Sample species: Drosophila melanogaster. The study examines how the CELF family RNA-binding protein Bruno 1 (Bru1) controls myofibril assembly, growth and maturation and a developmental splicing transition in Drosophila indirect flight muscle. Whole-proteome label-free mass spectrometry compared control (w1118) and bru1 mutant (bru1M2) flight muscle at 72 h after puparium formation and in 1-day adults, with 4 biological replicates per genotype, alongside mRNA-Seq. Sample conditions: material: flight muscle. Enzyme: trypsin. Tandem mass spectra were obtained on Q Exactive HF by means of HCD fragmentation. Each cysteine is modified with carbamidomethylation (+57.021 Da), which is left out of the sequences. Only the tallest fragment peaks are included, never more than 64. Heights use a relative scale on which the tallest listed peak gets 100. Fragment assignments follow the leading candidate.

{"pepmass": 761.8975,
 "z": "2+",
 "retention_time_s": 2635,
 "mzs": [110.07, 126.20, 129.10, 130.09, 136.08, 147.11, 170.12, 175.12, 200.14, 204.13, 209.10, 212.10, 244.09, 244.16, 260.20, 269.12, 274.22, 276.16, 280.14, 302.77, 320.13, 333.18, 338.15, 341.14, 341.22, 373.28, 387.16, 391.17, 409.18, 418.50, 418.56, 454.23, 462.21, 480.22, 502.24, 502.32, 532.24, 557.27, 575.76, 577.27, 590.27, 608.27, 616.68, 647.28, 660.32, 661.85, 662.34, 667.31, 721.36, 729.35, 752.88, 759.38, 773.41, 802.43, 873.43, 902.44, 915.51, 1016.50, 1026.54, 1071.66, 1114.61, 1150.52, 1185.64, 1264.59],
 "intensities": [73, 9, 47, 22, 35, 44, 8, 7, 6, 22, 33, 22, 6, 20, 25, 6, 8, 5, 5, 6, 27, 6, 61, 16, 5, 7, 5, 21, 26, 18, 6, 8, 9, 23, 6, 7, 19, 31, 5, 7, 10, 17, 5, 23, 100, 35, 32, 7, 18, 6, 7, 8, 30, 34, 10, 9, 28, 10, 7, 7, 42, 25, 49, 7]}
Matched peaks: Imm-H 110.07 | y1-H2O 129.10 | y1-NH3 130.09 | y1 147.11 | int. AH 209.10 | int. NE 244.09 | y2 260.20 | int. AHA 280.14 | b3-H2O 320.13 | b3 338.15 | y3 373.28 | b4-H2O 391.17 | b4 409.18 | b5-H2O 462.21 | b5 480.22 | b10-H2O++ 502.24 | y4 502.32 | b11++ 575.76 | b6-H2O 590.27 | b6 608.27 | y12++ 661.85 | b7 721.36 | precursor-H2O++ 752.88 | y7 802.43 | y8 915.51 | y9-NH3 1026.54 | y10 1114.61 | b11 1150.52 | y11 1185.64
Likeliest peptide: EAHAAQLGNEELIK
Confidence in the match: confident
Lower-ranked matches: n/a
Mods: none | Formula: C65H107N19O23 | Theoretical neutral mass: 1521.7787 Da | Mass error: +1.1 ppm | Matched intensity: 57% | Bonds covered: 10 of 13 | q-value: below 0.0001 | Order taken from the database: E1-A2, G8-E10